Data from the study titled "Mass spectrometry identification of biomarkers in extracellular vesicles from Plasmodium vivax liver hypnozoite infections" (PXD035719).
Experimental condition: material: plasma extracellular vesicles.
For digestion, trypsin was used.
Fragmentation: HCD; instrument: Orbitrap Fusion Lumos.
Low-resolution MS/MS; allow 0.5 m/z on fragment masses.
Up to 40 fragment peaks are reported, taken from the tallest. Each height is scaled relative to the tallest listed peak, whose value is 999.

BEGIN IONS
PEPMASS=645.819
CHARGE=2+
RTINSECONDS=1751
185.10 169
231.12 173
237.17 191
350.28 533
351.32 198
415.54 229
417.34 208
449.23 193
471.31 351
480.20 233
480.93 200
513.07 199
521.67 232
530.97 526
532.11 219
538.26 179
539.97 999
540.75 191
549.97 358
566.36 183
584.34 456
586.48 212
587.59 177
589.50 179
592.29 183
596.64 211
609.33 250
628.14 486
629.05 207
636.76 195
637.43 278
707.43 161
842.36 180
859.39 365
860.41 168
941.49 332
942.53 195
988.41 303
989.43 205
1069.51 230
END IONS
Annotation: 584.34 [y_5], 842.36 [y_7], 941.49 [y_8], 539.97 [y_9++], 589.50 [y_10++], 449.23 [b_4], 707.43 [b_6], 586.48 [b_10++], 231.12 [y_2-H2O], 566.36 [y_5-H2O], 530.97 [y_9-H2O++], 185.10 [a_2], 350.28 [b_3 or y_3], 471.31 [y_8++ or b_8++], 636.76 [precursor-H2O++], 942.53 [y_8 M+1]
Proposed peptide: LVHVEEPHTET, 99%
Modified residues: none
Molecular formula: C56H87N15O20
Theoretical neutral mass: 1289.6252 Da
Explained intensity: 47%
Cleavages seen: 6 of 10
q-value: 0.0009
Neutral mass: 1289.623 Da